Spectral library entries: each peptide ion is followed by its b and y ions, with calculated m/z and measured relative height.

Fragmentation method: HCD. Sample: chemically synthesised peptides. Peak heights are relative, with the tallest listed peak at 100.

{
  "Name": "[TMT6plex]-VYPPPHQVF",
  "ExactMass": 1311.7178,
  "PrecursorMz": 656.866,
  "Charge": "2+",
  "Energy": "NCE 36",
  "masses": [492.302, 460.763, 589.355, 329.239, 524.792, 166.086, 920.519, 724.378, 821.430, 686.407, 530.272],
  "heights": [100, 14, 13, 11, 10, 6, 5, 3, 3, 2, 1],
  "ann": ["b2+", "b6++", "b3+", "b1+", "b7++", "y1+", "b6+", "y6+", "y7+", "b4+", "y4+"]
}

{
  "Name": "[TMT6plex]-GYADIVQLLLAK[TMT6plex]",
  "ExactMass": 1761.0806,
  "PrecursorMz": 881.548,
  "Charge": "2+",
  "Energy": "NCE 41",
  "masses": [636.319, 749.403, 976.530, 376.276, 848.472, 447.313, 287.192, 1089.614, 450.255, 673.481, 560.397, 1202.698, 521.292, 786.565, 914.624],
  "heights": [100, 37, 32, 30, 30, 25, 16, 15, 14, 14, 13, 10, 9, 8, 6],
  "ann": ["b4+", "b5+", "b7+", "y1+", "b6+", "y2+", "b1+", "b8+", "b2+", "y4+", "y3+", "b9+", "b3+", "y5+", "y6+"]
}

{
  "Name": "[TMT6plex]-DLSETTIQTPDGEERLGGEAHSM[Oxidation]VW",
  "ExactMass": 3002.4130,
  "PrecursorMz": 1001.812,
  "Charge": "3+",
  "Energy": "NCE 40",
  "masses": [876.451, 674.356, 345.197, 775.404, 545.313, 458.281, 989.535, 1129.553, 1117.594, 1165.072, 205.097, 304.166, 1218.641, 951.468, 1065.032, 1430.721, 451.201, 1233.601],
  "heights": [100, 88, 87, 71, 49, 43, 37, 32, 22, 18, 17, 12, 8, 6, 6, 5, 3, 3],
  "ann": ["b6+", "b4+", "b1+", "b5+", "b3+", "b2+", "b7+", "b19++", "b8+", "b20++", "y1+", "y2+", "b9+", "b15++", "b18++", "b11+", "y3+", "b21++"]
}

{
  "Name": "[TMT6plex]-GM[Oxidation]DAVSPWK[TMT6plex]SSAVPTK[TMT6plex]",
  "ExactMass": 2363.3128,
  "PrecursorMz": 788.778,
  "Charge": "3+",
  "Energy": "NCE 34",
  "masses": [574.376, 779.971, 376.276, 908.540, 823.488, 549.254, 673.445, 918.546, 846.445, 895.979, 723.894, 744.482, 638.405, 831.514, 287.192, 806.392, 719.360, 477.323, 620.291, 810.926, 873.022, 966.054, 416.260, 434.227, 731.445, 995.029, 1275.804],
  "heights": [100, 31, 21, 15, 14, 13, 13, 13, 12, 10, 9, 9, 8, 8, 6, 6, 5, 4, 4, 4, 4, 3, 2, 2, 2, 2, 1],
  "ann": ["y3+", "y10++", "y1+", "y13++", "y11++", "b3+", "y4+", "y7+", "b12++", "b13++", "b9++", "y5+", "y8++", "y6+", "b1+", "b6+", "b5+", "y2+", "b4+", "b11++", "y12++", "y14++", "y6++", "b2+", "y9++", "b15++", "y8+"]
}

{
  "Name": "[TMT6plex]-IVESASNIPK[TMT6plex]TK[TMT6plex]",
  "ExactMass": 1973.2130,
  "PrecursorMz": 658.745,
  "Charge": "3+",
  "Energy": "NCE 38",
  "masses": [658.397, 466.321, 931.634, 343.254, 816.466, 930.509, 571.365, 376.276, 442.323, 477.323, 702.435, 729.434, 1043.593, 766.956, 522.863, 623.400, 749.456, 834.581, 579.884, 799.980, 1245.793, 1158.761, 1403.862],
  "heights": [100, 98, 74, 56, 48, 41, 31, 27, 25, 22, 20, 19, 19, 16, 15, 11, 9, 8, 7, 4, 3, 2, 1],
  "ann": ["b4+", "y4++", "y4+", "b1+", "b6+", "b7+", "b3+", "y1+", "b2+", "y2+", "y9++", "b5+", "b8+", "y10++", "y5++", "y7++", "b10++", "y3+", "y6++", "b11++", "y7+", "y6+", "y9+"]
}